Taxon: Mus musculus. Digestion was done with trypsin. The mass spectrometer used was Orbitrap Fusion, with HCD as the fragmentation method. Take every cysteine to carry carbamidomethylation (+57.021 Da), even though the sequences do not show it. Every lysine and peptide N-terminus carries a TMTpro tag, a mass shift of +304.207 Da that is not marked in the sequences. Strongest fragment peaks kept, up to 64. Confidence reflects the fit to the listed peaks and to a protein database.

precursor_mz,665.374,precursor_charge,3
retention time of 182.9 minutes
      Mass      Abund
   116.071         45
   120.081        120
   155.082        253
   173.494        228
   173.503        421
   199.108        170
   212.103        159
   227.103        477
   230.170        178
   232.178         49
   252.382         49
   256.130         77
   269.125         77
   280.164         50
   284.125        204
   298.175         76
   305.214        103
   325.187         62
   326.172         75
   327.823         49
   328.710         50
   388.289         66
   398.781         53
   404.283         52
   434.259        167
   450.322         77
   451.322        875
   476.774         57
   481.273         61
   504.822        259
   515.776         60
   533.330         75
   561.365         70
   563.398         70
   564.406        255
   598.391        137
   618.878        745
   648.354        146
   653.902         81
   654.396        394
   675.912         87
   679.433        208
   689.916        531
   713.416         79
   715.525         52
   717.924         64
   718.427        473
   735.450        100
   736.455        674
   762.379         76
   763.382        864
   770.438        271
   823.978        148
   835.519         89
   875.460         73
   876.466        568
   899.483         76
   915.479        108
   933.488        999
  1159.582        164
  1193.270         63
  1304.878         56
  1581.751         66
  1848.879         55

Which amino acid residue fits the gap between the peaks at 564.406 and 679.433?
The gap equals 115.027 and corresponds to aspartate (D), which has a residue mass of 115.027.

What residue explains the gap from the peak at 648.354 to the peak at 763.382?
Measured gap 115.028 versus residue mass 115.027: a match to aspartate (D).

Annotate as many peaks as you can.
y1 (451.322); y2 (564.406); y3 (679.433); y4 (736.455); y5 (835.519); b1 (434.259); b2 (533.330); b3 (648.354); b4 (763.382); b5 (876.466); b6 (933.488); b8 (1159.582); b6-H2O (915.479); int(GP) (155.082); int(PE-CO) (199.108); int(PE) (227.103); int(GPE) (284.125); int(PEV) (326.172); whole tag (305.214)

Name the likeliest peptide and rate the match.
EVDDLGPEVGDIK 90%

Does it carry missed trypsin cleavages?
No missed sites.

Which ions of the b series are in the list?
b1, b2, b3, b4, b5, b6 and b8.

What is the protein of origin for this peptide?
ATP-dependent RNA helicase DHX15 (Dhx15, O35286), residues 372 to 384.